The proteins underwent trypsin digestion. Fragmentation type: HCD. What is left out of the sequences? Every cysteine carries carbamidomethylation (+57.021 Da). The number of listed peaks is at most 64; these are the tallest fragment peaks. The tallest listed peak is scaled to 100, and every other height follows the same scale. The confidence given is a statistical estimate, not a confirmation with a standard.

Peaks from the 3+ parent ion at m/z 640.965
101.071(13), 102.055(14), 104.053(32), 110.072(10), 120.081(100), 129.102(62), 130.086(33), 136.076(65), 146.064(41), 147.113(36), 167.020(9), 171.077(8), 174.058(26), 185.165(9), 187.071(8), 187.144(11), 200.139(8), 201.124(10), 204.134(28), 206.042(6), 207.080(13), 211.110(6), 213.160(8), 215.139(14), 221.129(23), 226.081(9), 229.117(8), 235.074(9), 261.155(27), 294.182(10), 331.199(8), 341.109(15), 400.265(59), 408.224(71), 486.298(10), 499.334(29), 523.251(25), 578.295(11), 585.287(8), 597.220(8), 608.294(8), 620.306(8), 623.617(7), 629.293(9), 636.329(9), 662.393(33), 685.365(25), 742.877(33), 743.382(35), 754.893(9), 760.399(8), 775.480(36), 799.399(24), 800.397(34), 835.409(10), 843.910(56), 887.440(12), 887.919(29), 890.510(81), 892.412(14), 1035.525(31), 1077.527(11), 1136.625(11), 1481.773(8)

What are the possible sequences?
* M(ox)SSDDGIRMLYLDFGGK (firm, 99%)

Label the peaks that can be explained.
120.081 -> imm F, 408.224 -> y4, 136.076 -> imm Y, 129.102 -> y1-H2O, 843.910 -> y15^2+, 147.113 -> y1, 743.382 -> y13^2+ isotope, 800.397 -> y14^2+, 130.086 -> y1-NH3, 742.877 -> y13^2+, 104.053 -> imm M, 204.134 -> y2, 261.155 -> y3, 685.365 -> y12^2+, 523.251 -> y5, 799.399 -> y7, 207.080 -> a2, 887.440 -> y16^2+, 835.409 -> y15-NH3^2+, 201.124 -> int(LD-CO), 235.074 -> b2, 636.329 -> y6, 171.077 -> b2-CH4SO, 229.117 -> int(LD)

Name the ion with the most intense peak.
mz=120.081; ion=imm F; description=the immonium ion of phenylalanine

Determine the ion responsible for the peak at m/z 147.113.
The m/z 147.113 peak is y1, meaning the last residue (K), charge 1+.

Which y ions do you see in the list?
y1, y2, y3, y4, y5, y6, y7, y12, y13, y14, y15 and y16.